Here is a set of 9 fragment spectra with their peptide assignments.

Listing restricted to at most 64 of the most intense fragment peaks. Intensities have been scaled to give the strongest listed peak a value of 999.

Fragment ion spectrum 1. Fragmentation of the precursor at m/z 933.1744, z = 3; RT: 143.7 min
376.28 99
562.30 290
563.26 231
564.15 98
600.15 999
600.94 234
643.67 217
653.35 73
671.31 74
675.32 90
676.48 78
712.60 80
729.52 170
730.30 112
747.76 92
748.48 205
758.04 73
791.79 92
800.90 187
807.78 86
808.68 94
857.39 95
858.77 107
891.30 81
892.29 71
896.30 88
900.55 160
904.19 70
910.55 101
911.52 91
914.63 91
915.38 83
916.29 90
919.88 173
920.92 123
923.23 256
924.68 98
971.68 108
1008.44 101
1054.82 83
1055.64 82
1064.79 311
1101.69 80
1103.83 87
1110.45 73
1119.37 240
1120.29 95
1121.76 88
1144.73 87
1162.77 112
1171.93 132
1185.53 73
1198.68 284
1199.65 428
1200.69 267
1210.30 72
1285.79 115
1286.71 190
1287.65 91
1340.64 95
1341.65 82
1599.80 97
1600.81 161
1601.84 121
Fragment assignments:
mz,ion
376.28,y1+
562.30,y2+
600.15,y8++
653.35,b7-H2O+
671.31,b7+
675.32,y3+
712.60,b15-H2O++
729.52,y11++
800.90,b17++
807.78,y13++
857.39,b8+
910.55,b9-H2O+
1101.69,y7+
1198.68,y8+
1285.79,y9+
1340.64,b14+
1341.65,b14+ isotope
1599.80,b17+
Top hit: AGQTVTIWAANAGVTASPPTDLIWK[TMT6plex]
Assignment confidence: highly likely, 90%
Bonds covered: 10 of 24

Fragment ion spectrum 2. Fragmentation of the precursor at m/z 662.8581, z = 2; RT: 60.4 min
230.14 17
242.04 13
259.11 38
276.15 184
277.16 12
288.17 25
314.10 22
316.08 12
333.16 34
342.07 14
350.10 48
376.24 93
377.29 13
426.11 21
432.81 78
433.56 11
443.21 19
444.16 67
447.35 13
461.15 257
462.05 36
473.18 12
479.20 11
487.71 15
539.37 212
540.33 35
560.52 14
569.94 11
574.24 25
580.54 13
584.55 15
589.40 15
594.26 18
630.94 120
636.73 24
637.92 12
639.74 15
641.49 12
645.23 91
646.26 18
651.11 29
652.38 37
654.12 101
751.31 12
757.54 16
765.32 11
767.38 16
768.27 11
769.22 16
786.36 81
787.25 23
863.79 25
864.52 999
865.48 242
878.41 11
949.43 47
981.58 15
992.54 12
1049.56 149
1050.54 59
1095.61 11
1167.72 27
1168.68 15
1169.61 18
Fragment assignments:
mz,ion
259.11,b2-NH3+
276.15,b2+
333.16,b3+
376.24,y1+
377.29,y1+ isotope
432.81,y5++
444.16,b4-NH3+
461.15,b4+
462.05,b4+ isotope
539.37,y2+
645.23,a6+
652.38,y3+
654.12,p-H2O++
786.36,b7+
787.25,b7+ isotope
864.52,y5+
865.48,y5+ isotope
949.43,b8+
1049.56,y7+
1050.54,y7+ isotope
Top hit: FQGQPDIYK[TMT6plex]
Assignment confidence: almost certain, 99%
Bonds covered: 6 of 8

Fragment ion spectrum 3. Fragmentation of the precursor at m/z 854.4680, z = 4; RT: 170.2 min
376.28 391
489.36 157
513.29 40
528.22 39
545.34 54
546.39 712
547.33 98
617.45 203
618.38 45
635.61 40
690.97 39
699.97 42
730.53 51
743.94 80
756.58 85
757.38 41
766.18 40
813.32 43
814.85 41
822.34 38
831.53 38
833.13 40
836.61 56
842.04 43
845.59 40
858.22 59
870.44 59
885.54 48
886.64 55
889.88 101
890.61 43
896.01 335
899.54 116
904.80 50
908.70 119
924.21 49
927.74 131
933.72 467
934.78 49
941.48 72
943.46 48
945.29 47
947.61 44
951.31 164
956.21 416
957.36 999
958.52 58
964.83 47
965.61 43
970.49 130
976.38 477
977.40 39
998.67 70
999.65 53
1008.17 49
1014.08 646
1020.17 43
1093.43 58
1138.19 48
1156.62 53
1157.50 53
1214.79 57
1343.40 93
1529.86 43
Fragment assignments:
mz,ion
376.28,y1+
489.36,y2+
513.29,b5+
546.39,y3+
547.33,y3+ isotope
617.45,y4+
618.38,y4+ isotope
730.53,y5+
743.94,y11++
756.58,b15-H2O++ or a8+
858.22,b17++
885.54,b9+
886.64,y14++
899.54,b18-H2O++
908.70,b18++
943.46,y15++
956.21,b19-H2O++
970.49,y7-NH3+
1020.17,b20-H2O++
1343.40,b25++
1529.86,b15+
Top hit: LTAQVASLTSELTTLNATIQQQDQELAGLK[TMT6plex]
Assignment confidence: highly likely, 90%
Bonds covered: 12 of 29

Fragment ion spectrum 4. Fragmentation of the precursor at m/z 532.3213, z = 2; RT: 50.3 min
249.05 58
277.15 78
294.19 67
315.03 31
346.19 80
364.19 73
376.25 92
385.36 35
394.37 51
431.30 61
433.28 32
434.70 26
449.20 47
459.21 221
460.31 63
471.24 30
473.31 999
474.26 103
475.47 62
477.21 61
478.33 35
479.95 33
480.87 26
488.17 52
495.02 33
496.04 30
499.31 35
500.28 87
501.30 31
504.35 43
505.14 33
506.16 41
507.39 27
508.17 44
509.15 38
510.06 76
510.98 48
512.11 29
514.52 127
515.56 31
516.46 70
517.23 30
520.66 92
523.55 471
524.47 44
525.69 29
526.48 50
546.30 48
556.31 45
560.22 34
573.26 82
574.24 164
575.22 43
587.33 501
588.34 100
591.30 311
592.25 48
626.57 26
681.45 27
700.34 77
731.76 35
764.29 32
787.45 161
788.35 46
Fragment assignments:
mz,ion
249.05,a2+
277.15,b2+
346.19,b3-H2O+
364.19,b3+
376.25,y1+
459.21,b4-H2O+
460.31,b4-H2O+ isotope
473.31,y2+
474.26,y2+ isotope
477.21,b4+
523.55,p-H2O++
573.26,b5-H2O+
574.24,b5-NH3+
575.22,b5-NH3+ isotope
587.33,y3+
588.34,y3+ isotope
591.30,b5+
592.25,b5+ isotope
700.34,y4+
787.45,y5+
788.35,y5+ isotope
Top hit: IYSINPK[TMT6plex]
Assignment confidence: almost certain, 99%
Bonds covered: 5 of 6

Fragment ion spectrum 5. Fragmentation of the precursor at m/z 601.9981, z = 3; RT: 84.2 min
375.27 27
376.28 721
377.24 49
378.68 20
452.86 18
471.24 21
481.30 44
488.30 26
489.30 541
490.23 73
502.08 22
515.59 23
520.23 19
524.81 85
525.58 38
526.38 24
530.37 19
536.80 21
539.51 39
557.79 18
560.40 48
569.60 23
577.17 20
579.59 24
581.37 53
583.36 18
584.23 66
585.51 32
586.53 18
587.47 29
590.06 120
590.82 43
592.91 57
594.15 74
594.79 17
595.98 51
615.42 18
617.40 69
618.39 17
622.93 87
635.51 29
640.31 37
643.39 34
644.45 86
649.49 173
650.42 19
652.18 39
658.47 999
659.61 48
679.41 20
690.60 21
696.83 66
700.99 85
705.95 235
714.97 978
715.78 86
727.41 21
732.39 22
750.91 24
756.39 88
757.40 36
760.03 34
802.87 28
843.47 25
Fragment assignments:
mz,ion
376.28,y1+
377.24,y1+ isotope
489.30,y2+
490.23,y2+ isotope
524.81,y9++
536.80,b10++
560.40,y3+
617.40,y4+
618.39,y4+ isotope
622.93,b12++
643.39,b5+
649.49,b13-H2O++
658.47,b13++
705.95,b14-H2O++
714.97,b14++
732.39,y5+
756.39,b6+
757.40,b6+ isotope
843.47,b7+
Top hit: REPFLLSGGDDGALK[TMT6plex]
Assignment confidence: almost certain, 99%
Bonds covered: 8 of 14

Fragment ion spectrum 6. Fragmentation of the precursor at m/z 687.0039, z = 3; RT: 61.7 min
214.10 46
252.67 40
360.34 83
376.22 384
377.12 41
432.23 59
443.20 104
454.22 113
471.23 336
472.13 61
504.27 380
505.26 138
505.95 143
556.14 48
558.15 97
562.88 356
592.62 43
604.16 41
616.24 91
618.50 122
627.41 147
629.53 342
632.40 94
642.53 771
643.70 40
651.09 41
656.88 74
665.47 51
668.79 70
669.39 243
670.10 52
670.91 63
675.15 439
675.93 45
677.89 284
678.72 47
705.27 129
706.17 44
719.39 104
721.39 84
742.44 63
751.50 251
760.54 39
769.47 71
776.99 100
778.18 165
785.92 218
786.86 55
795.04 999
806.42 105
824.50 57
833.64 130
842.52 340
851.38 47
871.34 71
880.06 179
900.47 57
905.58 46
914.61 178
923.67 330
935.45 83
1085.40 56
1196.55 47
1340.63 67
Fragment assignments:
mz,ion
214.10,b2+
252.67,y2++
360.34,y4++
376.22,y1+
377.12,y1+ isotope
432.23,y6++
443.20,a5+
454.22,b5-NH3+
471.23,b5+
472.13,b5+ isotope
504.27,y2+
505.26,y2+ isotope
505.95,y7++
558.15,b6+
562.88,y8++
618.50,y9-H2O++ or b12-H2O++
627.41,y9++ or b12++
632.40,y3+
668.79,y10-H2O++
670.91,b13++
677.89,y10++
705.27,b7+
706.17,b7+ isotope
719.39,y4+
742.44,y11-H2O++
751.50,y11++
769.47,b15-H2O++
778.18,b15++
785.92,y12-H2O++
795.04,y12++
806.42,y5+
842.52,b16++
851.38,y13++
880.06,y14++
914.61,y15-H2O++
923.67,y15++
935.45,b9+
1196.55,b11+
1340.63,b13+
Top hit: NVSGISFTENM[Oxidation]GSSQQK[TMT6plex]
Assignment confidence: almost certain, 99%
Bonds covered: 14 of 16

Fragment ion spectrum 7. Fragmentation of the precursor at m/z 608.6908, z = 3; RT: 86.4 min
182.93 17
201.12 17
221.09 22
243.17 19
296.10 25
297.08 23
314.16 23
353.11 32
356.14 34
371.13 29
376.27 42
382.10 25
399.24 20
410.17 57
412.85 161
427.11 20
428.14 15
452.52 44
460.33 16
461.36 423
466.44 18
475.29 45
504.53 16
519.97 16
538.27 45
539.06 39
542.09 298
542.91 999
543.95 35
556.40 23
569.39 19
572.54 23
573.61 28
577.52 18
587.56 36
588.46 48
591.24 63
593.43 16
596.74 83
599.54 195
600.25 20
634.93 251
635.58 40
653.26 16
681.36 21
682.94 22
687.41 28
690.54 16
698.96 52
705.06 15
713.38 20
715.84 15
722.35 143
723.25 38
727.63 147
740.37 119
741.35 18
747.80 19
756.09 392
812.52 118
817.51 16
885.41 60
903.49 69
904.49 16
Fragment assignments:
mz,ion
353.11,b4-H2O+
371.13,b4+
376.27,y1+
410.17,b5-H2O+
412.85,y5++
461.36,y6++
475.29,y2+
538.27,b6-H2O+
542.09,y13+++
542.91,y7++
556.40,b6+
588.46,y3+
599.54,y8++
634.93,y9++
687.41,y4+
698.96,y10++
722.35,b8-H2O+
723.25,b8-H2O+ isotope
727.63,y11++
740.37,b8+
741.35,b8+ isotope
756.09,y12++
812.52,y13++
885.41,b9-H2O+
903.49,b9+
904.49,b9+ isotope
Top hit: EALGGQALYPHVLVK[TMT6plex]
Assignment confidence: almost certain, 99%
Bonds covered: 13 of 14

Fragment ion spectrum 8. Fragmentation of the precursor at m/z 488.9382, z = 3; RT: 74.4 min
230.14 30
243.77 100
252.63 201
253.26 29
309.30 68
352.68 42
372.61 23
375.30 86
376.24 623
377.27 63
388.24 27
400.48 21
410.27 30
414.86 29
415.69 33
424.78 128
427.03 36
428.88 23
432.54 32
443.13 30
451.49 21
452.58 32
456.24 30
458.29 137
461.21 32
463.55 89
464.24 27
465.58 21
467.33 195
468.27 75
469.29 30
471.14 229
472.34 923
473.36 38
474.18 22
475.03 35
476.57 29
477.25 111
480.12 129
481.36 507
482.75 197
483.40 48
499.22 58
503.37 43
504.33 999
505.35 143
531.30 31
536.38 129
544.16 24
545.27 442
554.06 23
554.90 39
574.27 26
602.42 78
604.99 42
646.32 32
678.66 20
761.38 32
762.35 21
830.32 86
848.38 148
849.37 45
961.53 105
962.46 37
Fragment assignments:
mz,ion
252.63,y2++
376.24,y1+
377.27,y1+ isotope
410.27,y5++
424.78,b7++
472.34,b8-H2O++
481.36,b8++
499.22,b4+
504.33,y2+
505.35,y2+ isotope
536.38,b9-H2O++
545.27,b9++
646.32,b5+
761.38,b6+
830.32,b7-H2O+
848.38,b7+
849.37,b7+ isotope
961.53,b8+
962.46,b8+ isotope
Top hit: RNDIFDSLQK[TMT6plex]
Assignment confidence: almost certain, 99%
Bonds covered: 6 of 9

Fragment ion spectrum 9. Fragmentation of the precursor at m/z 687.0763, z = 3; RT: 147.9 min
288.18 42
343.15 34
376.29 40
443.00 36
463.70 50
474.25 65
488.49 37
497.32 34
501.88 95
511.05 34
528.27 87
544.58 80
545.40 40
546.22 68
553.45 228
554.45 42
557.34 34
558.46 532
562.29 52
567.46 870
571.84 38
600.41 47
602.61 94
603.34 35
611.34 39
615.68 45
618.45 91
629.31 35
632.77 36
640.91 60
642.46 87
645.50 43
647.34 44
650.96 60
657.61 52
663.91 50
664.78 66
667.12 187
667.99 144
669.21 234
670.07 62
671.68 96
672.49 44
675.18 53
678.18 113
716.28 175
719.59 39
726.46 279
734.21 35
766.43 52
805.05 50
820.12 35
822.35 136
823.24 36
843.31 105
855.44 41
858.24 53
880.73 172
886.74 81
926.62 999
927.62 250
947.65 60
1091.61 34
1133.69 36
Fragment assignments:
mz,ion
288.18,y2+
528.27,b4+
558.46,b7-H2O++
567.46,b7++
611.34,b5-H2O+
629.31,b5+
642.46,y9++
716.28,y6+ or y10++
766.43,y11++
880.73,y13++
886.74,b13++
926.62,y8+
927.62,y8+ isotope
1133.69,b7+
Top hit: LWDLTFK[TMT6plex]PITVIDLR
Assignment confidence: almost certain, 99%
Bonds covered: 6 of 14

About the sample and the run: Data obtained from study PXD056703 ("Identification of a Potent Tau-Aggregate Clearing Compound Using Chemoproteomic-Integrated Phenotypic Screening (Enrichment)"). Species sampled: Homo sapiens. Experimental condition: strain: SH-SY5Y; material: cell lysate; extract: streptavidin enrichment of probe-labelled proteins. Proteolysis was carried out with trypsin. The fragmentation method was CID, and the measurements were made on Orbitrap Fusion Lumos. Fragment m/z values are accurate only to about 0.5.